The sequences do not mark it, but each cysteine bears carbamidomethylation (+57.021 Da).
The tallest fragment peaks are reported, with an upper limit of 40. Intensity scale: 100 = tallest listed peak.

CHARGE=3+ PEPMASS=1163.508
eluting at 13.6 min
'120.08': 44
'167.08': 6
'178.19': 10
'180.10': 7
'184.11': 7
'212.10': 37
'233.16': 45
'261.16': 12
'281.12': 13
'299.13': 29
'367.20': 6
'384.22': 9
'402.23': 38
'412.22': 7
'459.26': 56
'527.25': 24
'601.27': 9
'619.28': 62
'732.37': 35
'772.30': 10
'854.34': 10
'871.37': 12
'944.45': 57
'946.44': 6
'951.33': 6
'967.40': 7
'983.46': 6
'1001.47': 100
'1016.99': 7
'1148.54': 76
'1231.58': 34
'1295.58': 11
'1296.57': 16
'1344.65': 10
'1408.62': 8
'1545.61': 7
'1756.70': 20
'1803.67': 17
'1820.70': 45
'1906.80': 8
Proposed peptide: LFPNSLDQTDM[+15.9949]HGDSEYNIM[+15.9949]FGPDICGPGTK (fairly confident)
Matched intensity: 77%; Cleavages seen: 9 of 30
Ions assigned: F immonium = 120.08, internal-PN-CO = 184.11, internal-PN = 212.10, a2 = 233.16, b2 = 261.16, internal-PNS-H2O = 281.12, internal-PNS = 299.13, y4-H2O = 384.22, y4 = 402.23, internal-PNSL = 412.22, y5 = 459.26, internal-PNSLD = 527.25, y6 = 619.28, y7 = 732.37, y9 = 944.45, y10-H2O = 983.46, y10 = 1001.47, y11 = 1148.54, y12-CH4SO = 1231.58, y12 = 1295.58, y13-CH4SO = 1344.65

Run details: Digestion protease: trypsin. Note that the instrument was Orbitrap Fusion Lumos.